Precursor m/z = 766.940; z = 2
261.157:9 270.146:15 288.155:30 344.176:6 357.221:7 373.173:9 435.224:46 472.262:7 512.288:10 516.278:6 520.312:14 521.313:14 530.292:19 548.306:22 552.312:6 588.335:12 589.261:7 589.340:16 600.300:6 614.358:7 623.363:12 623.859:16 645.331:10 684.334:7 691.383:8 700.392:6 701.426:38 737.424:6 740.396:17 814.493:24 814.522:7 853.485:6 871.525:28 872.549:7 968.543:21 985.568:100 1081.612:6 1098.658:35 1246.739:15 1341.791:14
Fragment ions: 270.146 b3-H2O, 288.155 b3, 435.224 b4, 520.312 a5, 530.292 b5-H2O, 548.306 b5, 588.335 y5, 614.358 y11-H2O^2, 623.363 y11^2, 623.859 y11^2+i, 701.426 y6, 871.525 y8, 968.543 y9-NH3, 985.568 y9, 1098.658 y10
Likeliest peptide: SSIFINGILDNLVK
Estimated confidence: high
Modifications: none | Molecular formula: C70H117N17O21 | Share of listed intensity explained: 64% | Bond coverage: 6 of 13 | Order not shown by the fragments: S1-I3, G7-I8, D10-K14

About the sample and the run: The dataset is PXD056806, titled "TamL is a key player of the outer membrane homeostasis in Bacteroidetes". Material from Flavobacterium johnsoniae was analysed. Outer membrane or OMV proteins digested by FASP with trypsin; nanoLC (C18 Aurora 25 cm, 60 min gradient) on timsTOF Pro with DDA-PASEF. Sample details: medium: CYE medium. Proteolytic enzyme: trypsin. Spectra from timsTOF Pro.